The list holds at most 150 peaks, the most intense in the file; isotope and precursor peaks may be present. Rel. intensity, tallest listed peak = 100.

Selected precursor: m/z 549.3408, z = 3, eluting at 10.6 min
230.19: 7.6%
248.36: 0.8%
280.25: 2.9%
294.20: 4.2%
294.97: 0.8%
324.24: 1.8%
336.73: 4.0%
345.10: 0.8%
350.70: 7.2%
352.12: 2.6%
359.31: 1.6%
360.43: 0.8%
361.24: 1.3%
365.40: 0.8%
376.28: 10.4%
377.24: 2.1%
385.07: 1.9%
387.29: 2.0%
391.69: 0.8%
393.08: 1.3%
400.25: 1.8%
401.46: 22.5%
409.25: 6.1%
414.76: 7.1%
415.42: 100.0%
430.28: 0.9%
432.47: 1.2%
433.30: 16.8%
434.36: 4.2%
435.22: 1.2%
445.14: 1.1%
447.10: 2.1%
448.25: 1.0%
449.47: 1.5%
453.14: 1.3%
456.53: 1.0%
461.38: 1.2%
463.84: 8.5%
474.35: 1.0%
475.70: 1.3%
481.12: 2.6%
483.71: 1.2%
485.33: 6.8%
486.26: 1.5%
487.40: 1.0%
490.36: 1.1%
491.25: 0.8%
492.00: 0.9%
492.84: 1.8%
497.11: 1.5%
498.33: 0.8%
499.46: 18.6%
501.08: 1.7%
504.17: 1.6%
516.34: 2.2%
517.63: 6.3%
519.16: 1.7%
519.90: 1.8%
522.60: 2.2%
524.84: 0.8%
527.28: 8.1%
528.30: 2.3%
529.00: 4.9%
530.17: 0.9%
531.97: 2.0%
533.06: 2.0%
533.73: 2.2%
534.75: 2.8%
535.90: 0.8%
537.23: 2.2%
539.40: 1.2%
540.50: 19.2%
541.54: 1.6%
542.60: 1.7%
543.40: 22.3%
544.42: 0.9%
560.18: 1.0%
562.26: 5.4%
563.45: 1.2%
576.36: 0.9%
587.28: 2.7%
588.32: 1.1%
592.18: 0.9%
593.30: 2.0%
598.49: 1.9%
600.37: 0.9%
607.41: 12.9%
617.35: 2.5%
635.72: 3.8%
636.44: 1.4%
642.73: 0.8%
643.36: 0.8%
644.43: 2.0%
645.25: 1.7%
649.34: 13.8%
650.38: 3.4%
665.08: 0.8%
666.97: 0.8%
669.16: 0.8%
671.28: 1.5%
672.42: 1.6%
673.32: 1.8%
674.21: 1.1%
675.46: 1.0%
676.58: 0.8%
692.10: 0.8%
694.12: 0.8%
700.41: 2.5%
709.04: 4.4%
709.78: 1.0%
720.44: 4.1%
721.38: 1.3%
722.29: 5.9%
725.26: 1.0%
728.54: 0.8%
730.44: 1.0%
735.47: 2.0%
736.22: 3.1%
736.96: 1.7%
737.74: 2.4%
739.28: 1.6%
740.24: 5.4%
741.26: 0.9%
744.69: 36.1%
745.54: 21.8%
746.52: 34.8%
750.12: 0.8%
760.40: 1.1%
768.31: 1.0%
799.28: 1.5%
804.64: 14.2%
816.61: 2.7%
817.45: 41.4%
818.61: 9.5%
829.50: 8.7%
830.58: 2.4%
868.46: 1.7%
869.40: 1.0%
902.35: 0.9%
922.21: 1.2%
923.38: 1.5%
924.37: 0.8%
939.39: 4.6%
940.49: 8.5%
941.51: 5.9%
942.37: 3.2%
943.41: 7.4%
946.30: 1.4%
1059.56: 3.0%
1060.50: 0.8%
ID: [TMT6plex]-K[TMT6plex]LEPASEGK[TMT6plex] (high)
Mods: a TMT 6/10/11-plex tag on the N-terminus, a TMT 6/10/11-plex tag on K1 and a TMT 6/10/11-plex tag on K9 | Molecular formula: C65[13C]12H131N14[15N]3O21 | Error: -0.8 ppm | Bonds covered: 8 of 8 | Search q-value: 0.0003 | Source protein: Caskin-1 (CASKIN1, Q8WXD9) | Residues: 464-472 | Neutral mass: 1645.001 Da | Order taken from the database: none
Fragment ions: 294.20 = b1^2; 376.28 = y1; 377.24 = y1+i; 409.25 = y6^2; 415.42 = b3^2; 433.30 = y2; 434.36 = y2+i; 463.84 = b4^2; 499.46 = b5^2; 562.26 = y3; 563.45 = y3+i; 607.41 = b7^2; 649.34 = y4; 650.38 = y4+i; 700.41 = b2; 720.44 = y5; 721.38 = y5+i; 817.45 = y6; 818.61 = y6+i; 829.50 = b3; 830.58 = b3+i; 1059.56 = y8; 1060.50 = y8+i

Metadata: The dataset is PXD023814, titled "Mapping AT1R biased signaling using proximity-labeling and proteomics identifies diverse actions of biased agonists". The sample was taken from Homo sapiens. Experimental condition: material: cells (streptavidin-enriched proximity-labeled proteins); genotype: doxycycline-inducible AT1R-APEX overexpression; extract: biotin-streptavidin enrichment; method: TMT multiplexed labeling, Orbitrap. The peptides come from proteins digested with trypsin. Tandem mass spectra were obtained by CID. Fragments were measured at unit resolution, so match them within 0.5 m/z.